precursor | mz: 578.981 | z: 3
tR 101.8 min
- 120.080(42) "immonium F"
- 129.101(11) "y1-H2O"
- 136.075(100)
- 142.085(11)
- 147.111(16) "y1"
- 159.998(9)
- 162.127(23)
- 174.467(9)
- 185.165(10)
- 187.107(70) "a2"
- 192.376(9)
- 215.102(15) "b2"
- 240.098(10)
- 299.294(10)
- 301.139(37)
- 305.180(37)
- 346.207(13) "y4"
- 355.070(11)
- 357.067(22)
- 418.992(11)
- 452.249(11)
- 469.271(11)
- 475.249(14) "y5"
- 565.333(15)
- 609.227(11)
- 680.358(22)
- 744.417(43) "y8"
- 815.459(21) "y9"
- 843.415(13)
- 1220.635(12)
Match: DVSSTVAFIAGLVEAGAK
Assignment confidence: 0.90
Next best: none
Modified residues: none; Calculated monoisotopic mass: 1733.9200 Da; Share of listed intensity explained: 38%; Cleavages seen: 6 of 17; Organism: Phaeodactylum tricornutum

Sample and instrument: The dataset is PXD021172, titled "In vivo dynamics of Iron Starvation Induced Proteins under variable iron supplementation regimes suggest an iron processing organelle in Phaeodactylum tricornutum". Species of origin: Phaeodactylum tricornutum. Recorded for this sample: material: cells. The protease here was trypsin. Acquisition was done on Q Exactive Plus.